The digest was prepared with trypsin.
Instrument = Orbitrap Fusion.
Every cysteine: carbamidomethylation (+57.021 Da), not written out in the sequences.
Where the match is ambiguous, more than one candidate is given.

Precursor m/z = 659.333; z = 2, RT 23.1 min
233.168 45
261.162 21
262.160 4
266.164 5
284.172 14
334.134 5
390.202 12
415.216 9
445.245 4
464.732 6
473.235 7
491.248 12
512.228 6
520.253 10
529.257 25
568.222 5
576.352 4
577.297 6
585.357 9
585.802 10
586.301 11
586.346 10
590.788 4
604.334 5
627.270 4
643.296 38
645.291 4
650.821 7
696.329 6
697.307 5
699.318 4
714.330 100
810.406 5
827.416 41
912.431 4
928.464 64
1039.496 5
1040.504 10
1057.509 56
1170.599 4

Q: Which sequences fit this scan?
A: FIETLANNMHK
Reliability: 0.99

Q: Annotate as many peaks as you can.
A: y(2) at 284.172; y(3) at 415.216; y(4) at 529.257; y(5) at 643.296; y(6) at 714.330; y(7) at 827.416; y(8) at 928.464; y(8) 2+ at 464.732; y(9) at 1057.509; y(10) at 1170.599; y(10) 2+ at 585.802; b(2) at 261.162; b(3) at 390.202; b(4) at 491.248; b(5) at 604.334; y(4)-NH3 at 512.228; y(6)-NH3 at 697.307; y(7)-NH3 at 810.406; y(9)-H2O at 1039.496; y(9)-H2O 2+ at 520.253; y(10)-NH3 2+ at 577.297; b(4)-H2O at 473.235; a(2) at 233.168; precursor-NH3 2+ at 650.821; y(10) 2+ isotope at 586.301

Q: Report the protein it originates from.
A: Orotate phosphoribosyltransferase (BB050_00042, A0AAC9GGD3, Flavobacterium anhuiense), residues 119 to 129.

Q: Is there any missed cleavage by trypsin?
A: Missed cleavages: none.